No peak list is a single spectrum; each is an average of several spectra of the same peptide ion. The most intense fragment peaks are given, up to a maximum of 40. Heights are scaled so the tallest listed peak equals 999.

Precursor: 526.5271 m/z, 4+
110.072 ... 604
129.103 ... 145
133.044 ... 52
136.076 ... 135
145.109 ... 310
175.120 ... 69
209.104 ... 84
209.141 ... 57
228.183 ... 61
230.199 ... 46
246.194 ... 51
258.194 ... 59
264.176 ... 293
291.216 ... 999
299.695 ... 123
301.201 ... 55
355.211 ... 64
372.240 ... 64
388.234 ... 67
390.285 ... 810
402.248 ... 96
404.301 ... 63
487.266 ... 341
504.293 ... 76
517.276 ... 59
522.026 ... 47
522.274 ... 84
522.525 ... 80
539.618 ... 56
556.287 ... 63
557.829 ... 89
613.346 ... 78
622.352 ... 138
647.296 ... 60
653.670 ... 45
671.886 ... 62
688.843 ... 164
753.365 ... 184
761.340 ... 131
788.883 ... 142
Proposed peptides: {"(+144.10)-INDC(+57.02)NVEK(+144.10)DEAHVK(+144.10)": "confident"}
Protein: Merozoite surface protein 1 (MSP1, Q8I0U8)
Order not fixed by the main ion series: K8-D9
Peaks accounted for:
m/z 291.22: y1
m/z 390.29: y2
m/z 264.18: y3++
m/z 299.70: y4++
m/z 557.83: y7++
m/z 622.35: y8++
m/z 671.89: y9++
m/z 539.62: y11+++
m/z 258.19: b1
m/z 372.24: b2
m/z 487.27: b3
m/z 647.30: b4
m/z 761.34: b5
m/z 688.84: b9++
m/z 753.37: b10++
m/z 788.88: b11++
m/z 613.35: y8-H2O++
m/z 355.21: b2-NH3
m/z 230.20: a1
m/z 522.03: parent-H2O++++
m/z 522.27: parent-NH3++++
m/z 209.10: internal AH
m/z 388.23: internal K(+144.10)D
m/z 402.25: internal EK(+144.10)
m/z 517.28: internal EK(+144.10)D
m/z 110.07: H immonium
m/z 133.04: C(cam) immonium
m/z 145.11: intact tag
m/z 522.53: parent-NH3++++ 13C

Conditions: The sample originates from Plasmodium falciparum. Precursors were fragmented using HCD.